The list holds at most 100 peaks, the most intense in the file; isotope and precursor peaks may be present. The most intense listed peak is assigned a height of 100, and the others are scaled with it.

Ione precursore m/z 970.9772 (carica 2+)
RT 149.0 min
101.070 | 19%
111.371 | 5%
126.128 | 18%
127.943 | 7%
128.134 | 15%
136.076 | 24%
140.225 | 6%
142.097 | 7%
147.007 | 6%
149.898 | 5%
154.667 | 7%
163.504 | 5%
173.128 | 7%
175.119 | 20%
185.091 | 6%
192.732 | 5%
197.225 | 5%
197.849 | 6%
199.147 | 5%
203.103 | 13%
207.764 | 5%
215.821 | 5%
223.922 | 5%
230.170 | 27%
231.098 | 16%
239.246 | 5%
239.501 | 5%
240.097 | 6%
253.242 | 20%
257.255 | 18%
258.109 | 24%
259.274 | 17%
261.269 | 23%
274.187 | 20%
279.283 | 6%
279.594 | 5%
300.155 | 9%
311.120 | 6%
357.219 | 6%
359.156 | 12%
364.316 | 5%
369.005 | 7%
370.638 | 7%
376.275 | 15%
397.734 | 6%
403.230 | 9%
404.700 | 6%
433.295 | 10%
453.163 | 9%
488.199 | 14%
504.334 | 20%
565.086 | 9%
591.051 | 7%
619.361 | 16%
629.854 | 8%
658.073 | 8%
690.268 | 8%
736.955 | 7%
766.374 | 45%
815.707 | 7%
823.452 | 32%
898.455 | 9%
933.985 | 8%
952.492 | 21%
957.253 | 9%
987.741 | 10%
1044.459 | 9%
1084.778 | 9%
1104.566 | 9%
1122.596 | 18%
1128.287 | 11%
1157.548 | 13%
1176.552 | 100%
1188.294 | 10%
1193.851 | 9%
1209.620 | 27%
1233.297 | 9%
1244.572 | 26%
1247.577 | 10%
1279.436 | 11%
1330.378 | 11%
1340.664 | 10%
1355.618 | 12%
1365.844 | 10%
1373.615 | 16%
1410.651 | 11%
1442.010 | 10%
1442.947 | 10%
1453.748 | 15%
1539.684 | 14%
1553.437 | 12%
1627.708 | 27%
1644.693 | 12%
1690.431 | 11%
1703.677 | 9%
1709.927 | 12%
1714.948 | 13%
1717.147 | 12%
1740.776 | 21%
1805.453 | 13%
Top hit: TEQELMSGIEGFDAGK[TMT6plex] (confidence 99%)
Formula: C80[13C]4H134N19[15N]O30S; Mass error: -0.1 ppm; Matched intensity: 25%; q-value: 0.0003; Measured neutral mass: 1939.940 Da
Peaks accounted for: 101.070 = Imm-Q, 126.128 = reporter, 128.134 = reporter, 203.103 = a2, 230.170 = whole tag, 231.098 = b2, 359.156 = b3, 376.275 = y1, 433.295 = y2, 488.199 = b4, 504.334 = y3, 619.361 = y4, 823.452 = y6, 952.492 = y7, 1122.596 = y9, 1209.620 = y10, 1340.664 = y11, 1453.748 = y12

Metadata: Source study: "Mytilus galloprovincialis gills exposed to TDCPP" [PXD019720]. In terms of species, the sample is from Mytilus galloprovincialis. Recorded for this sample: run type: fraction series; material: gills; mixed conditions: control, solvent control (acetone) and TDCPP 10 µg/L at 7 and 28 days; extract: high pH reversed-phase peptide fraction; fraction: fraction 1. Cleavage enzyme: trypsin. Instrument = LTQ Orbitrap Elite.